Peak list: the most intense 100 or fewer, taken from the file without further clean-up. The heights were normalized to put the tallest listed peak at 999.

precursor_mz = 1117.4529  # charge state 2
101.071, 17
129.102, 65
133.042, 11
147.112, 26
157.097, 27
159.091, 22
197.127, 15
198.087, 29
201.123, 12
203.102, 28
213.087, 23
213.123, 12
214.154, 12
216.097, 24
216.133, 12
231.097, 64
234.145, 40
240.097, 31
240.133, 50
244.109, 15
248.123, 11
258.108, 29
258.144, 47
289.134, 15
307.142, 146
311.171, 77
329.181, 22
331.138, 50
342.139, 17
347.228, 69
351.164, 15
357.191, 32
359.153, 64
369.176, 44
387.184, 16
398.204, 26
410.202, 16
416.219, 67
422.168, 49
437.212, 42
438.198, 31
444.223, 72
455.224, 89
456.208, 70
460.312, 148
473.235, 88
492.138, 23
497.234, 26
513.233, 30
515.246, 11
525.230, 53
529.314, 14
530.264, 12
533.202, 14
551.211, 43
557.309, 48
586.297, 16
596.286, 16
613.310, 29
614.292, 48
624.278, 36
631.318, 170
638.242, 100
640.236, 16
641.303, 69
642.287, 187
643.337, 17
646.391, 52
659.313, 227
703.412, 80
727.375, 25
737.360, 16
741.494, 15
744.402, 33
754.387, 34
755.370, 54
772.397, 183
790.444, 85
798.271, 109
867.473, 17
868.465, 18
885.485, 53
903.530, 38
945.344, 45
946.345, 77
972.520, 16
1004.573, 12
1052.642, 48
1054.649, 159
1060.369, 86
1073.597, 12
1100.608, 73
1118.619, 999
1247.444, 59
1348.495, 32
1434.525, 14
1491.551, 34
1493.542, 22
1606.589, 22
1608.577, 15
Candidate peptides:
#1 GVTEQLDGSTWDFC[Carbamidomethyl]SEDC[Carbamidomethyl]K (99%)
Precursor mass error: -1.2 ppm
Cleavages seen: 15 of 18
Neutral mass: 2232.891 Da
Ion assignments: 147.112 [y1], 307.142 [y2], 422.168 [y3], 551.211 [y4], 638.242 [y5], 798.271 [y6], 945.344 [y7], 1060.369 [y8], 1434.525 [y11], 1491.551 [y12], 1606.589 [y13], 157.097 [b2], 258.144 [b3], 387.184 [b4], 515.246 [b5], 289.134 [y2-18], 533.202 [y4-18], 240.133 [b3-18], 369.176 [b4-18], 497.234 [b5-18], 129.102 [a2], 359.153 [int. TEQ], 492.138 [int. C[Carbamidomethyl]SED], 101.071 [immonium Q], 133.042 [immonium C(cam)], 159.091 [immonium W]

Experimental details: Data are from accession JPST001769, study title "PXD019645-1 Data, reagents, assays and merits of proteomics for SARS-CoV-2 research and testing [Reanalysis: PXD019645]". Protein cleavage by trypsin. Measured on Orbitrap Fusion Lumos.